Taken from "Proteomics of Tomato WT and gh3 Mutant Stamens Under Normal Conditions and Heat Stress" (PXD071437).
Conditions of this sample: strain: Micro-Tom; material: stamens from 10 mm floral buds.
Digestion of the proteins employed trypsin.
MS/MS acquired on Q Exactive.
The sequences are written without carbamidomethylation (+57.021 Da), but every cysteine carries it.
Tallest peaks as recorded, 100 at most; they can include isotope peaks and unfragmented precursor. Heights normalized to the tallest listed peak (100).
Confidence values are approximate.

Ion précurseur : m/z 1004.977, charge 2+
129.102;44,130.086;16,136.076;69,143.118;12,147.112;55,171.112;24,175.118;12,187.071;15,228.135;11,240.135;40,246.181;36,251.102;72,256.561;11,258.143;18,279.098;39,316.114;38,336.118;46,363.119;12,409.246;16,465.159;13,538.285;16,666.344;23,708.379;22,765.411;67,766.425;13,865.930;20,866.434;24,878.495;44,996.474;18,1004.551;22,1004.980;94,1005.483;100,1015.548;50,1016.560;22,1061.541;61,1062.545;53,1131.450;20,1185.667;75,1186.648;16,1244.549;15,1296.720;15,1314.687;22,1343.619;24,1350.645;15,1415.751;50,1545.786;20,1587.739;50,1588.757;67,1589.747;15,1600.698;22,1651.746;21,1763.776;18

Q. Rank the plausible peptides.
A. DYGEETEGLHIVQEYVK
Probability correct: 99%

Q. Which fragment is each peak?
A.
129.102 y1-H2O
130.086 y1-NH3
136.076 immonium Y
143.118 int(GL-CO)
147.112 y1
171.112 int(GL)
187.071 int(GE)
228.135 int(VQ)
246.181 y2
251.102 a2
279.098 b2
316.114 int(GEE)
336.118 b3
409.246 y3
465.159 b4
538.285 y4
666.344 y5
708.379 y12 2+
765.411 y6
865.930 y15 2+
866.434 y15 2+ isotope
878.495 y7
996.474 precursor-NH3 2+
1004.980 precursor 2+
1005.483 precursor 2+ isotope
1015.548 y8
1016.560 y8 isotope
1131.450 b10
1185.667 y10
1244.549 b11
1314.687 y11
1343.619 b12
1415.751 y12
1600.698 b14
1763.776 b15

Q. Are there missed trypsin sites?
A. No missed sites.